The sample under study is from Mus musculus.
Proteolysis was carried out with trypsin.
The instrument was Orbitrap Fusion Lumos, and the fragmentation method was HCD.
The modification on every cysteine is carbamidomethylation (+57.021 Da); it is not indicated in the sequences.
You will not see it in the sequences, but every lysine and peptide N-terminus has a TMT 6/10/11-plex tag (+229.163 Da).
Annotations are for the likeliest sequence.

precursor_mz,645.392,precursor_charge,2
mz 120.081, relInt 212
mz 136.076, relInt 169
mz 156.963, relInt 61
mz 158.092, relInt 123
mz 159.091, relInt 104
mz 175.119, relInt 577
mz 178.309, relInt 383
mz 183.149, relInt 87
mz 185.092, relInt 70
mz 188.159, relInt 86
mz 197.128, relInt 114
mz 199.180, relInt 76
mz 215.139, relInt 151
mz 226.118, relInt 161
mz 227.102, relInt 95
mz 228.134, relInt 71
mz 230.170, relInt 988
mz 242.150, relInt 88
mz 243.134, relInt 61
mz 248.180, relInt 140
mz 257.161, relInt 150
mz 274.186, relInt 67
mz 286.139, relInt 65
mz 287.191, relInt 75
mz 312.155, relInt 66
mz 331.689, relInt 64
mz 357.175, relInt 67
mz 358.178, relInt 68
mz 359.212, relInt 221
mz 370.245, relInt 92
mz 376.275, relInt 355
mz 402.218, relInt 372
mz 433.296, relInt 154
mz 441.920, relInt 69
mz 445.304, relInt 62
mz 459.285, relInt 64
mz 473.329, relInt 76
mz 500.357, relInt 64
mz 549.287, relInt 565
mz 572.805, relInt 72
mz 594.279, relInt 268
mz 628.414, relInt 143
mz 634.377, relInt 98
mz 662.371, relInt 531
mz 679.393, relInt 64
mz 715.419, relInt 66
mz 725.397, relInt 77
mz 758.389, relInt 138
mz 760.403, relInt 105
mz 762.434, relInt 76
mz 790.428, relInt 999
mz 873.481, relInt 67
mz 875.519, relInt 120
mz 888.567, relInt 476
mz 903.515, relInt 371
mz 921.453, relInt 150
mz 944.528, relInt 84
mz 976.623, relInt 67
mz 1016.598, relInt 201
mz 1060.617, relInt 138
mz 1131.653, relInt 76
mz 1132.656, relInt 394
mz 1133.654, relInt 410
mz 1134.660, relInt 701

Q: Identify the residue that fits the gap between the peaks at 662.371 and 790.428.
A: They sit 128.057 apart, and that matches glutamine (Q) (residue mass 128.059).

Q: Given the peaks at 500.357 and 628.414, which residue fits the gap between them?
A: Difference 128.057, in line with glutamine (Q) (residue mass 128.059).

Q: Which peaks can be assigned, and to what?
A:
| m/z | ion |
|---|---|
| 120.081 | Imm-F |
| 158.092 | y1-NH3+ |
| 175.119 | y1+ |
| 230.170 | intact tag |
| 242.150 | int(IQ) |
| 257.161 | y2-NH3+ |
| 274.186 | y2+ |
| 287.191 | b1+ |
| 370.245 | y3-NH3+ |
| 402.218 | b2+ |
| 500.357 | y4+ |
| 549.287 | b3+ |
| 628.414 | y5+ |
| 634.377 | a4+ |
| 662.371 | b4+ |
| 762.434 | a5+ |
| 790.428 | b5+ |
| 875.519 | a6+ |
| 888.567 | y7+ |
| 903.515 | b6+ |
| 1016.598 | b7+ |

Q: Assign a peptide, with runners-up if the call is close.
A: GDFIQLLVR
Probability correct: 99%

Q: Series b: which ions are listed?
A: b1, b2, b3, b4, b5, b6 and b7.

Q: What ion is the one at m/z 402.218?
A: Ion: b2+. m/z: 402.218. Corresponds to the first 2 residues (GD), charge 1+.

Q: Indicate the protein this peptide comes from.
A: Cytosolic 10-formyltetrahydrofolate dehydrogenase (Aldh1l1, Q8R0Y6), residues 385 to 393.